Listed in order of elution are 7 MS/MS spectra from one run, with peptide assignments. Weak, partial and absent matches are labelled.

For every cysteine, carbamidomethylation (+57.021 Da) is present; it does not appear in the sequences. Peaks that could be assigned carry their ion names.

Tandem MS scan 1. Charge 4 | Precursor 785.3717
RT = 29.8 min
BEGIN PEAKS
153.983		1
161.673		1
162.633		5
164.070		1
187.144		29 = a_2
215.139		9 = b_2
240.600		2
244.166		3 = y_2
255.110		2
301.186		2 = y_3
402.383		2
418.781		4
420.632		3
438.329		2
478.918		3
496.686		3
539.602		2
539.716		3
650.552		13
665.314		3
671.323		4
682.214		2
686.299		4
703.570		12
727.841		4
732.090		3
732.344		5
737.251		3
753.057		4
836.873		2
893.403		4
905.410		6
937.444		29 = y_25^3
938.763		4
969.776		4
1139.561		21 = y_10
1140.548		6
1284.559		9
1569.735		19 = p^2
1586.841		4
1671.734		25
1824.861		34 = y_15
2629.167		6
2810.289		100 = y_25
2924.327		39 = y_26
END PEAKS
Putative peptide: TLNPGGHAEHDGKPYCHKPCYAALYGPK (about even, 60%)

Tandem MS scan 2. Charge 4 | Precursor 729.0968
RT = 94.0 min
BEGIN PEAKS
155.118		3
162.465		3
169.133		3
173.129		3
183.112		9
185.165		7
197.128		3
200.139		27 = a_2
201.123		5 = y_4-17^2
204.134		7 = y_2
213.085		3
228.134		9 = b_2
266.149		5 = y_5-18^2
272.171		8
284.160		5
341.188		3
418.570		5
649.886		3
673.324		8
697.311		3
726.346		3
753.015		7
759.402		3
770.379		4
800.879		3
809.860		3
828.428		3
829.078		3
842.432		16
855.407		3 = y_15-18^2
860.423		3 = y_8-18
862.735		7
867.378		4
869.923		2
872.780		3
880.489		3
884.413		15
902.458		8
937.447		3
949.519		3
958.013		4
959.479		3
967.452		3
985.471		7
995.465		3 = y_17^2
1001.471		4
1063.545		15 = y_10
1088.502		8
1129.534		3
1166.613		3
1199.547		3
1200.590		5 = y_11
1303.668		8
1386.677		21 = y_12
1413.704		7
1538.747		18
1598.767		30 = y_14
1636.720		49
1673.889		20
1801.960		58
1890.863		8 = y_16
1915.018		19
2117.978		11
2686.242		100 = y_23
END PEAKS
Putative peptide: NLTESLHEVYEPDWHGKDDVMTIGK (highly likely, 90%)

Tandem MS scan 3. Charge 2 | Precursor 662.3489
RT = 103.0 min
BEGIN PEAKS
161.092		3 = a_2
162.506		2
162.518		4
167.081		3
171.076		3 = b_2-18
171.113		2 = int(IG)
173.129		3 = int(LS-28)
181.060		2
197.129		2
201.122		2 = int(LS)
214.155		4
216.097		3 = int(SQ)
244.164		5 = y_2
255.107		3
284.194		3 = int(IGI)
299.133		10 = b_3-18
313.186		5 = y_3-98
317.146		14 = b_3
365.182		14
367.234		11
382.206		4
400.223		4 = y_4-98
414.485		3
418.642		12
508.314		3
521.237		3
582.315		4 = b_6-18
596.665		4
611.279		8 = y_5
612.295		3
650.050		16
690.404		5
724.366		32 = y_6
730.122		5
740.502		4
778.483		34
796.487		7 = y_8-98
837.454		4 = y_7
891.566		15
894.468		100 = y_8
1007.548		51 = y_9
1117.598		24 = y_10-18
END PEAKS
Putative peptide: TSQIGILLSS[Phospho]PK (highly likely, 95%)

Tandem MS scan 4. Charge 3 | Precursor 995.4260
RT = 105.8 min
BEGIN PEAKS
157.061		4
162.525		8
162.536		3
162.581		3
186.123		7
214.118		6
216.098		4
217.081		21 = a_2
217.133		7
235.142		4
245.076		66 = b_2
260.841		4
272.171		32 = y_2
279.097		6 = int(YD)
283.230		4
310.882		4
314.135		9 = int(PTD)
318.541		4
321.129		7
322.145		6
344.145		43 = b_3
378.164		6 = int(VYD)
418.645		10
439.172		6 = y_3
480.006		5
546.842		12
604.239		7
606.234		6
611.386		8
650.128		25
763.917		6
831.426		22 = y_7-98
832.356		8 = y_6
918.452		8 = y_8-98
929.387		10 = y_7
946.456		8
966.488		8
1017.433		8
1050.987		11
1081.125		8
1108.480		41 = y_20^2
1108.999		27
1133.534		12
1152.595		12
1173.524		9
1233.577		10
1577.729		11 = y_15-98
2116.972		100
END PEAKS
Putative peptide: DEVYDFPTDVQGESALSDSPHQQS[Phospho]PR (highly likely, 90%)

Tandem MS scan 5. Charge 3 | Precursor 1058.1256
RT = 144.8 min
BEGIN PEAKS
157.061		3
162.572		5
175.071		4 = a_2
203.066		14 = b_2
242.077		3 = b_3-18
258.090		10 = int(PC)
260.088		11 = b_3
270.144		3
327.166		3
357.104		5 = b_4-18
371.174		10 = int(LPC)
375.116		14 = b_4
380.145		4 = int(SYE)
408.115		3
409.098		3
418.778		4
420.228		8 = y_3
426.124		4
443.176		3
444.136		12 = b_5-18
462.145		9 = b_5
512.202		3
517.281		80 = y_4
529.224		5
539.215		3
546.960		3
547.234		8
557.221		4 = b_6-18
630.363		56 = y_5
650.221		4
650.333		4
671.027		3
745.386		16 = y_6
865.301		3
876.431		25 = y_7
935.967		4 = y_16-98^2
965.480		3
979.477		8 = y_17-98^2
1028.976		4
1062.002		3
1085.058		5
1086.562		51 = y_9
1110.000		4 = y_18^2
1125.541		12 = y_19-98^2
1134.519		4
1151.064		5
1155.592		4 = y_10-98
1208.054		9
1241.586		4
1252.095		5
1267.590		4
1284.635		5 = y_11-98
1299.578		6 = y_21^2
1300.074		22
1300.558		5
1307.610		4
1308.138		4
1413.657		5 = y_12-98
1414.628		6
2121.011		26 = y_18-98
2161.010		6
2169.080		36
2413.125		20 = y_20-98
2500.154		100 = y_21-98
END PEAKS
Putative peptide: SDGDSISYEYSSLKEEES[Phospho]PIMDLPCLK (almost certain, 98%)

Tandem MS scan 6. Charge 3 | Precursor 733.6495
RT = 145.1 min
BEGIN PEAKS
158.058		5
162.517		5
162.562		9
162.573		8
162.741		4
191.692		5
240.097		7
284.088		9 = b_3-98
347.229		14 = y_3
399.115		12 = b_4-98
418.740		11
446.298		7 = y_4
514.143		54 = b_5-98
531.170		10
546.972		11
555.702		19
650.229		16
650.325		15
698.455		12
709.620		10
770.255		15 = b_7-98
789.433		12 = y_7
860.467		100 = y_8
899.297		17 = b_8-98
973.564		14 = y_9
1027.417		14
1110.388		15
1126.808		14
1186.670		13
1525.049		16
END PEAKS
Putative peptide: [Acetyl]-S[Phospho]GDDDQQEQTIADDLVVTK (almost certain, 99%)

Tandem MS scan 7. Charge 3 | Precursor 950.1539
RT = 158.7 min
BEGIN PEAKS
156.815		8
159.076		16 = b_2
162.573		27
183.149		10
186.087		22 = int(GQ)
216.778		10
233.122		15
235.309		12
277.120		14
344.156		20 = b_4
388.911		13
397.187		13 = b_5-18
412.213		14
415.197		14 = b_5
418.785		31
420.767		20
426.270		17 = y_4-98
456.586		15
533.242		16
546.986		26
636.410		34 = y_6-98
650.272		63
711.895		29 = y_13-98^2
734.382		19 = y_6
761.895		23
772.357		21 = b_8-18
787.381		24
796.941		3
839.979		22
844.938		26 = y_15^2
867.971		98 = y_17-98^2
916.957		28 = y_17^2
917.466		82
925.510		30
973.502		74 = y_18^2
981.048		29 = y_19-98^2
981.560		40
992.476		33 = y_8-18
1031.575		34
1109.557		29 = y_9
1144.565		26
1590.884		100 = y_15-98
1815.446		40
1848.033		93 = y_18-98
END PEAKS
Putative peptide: ASGQAFEVILGSPAPDAKVEFPLS[Phospho]PLK (highly likely, 90%)

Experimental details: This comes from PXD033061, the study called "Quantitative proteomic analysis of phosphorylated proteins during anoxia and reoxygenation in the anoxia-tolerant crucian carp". Derived from Carassius carassius. The study asks how protein phosphorylation in the brain and liver of the anoxia-tolerant crucian carp changes during anoxia and reoxygenation. Fish were kept 5 days in normoxia, 5 days in anoxia, or 5 days in anoxia followed by 1 day of reoxygenation, and phosphopeptides were quantified label-free. This deposit holds only brain runs. Sample conditions: material: brain; extract: phosphopeptides (TiO2 enrichment). Proteins were subjected to digestion with trypsin. Instrument: Q Exactive.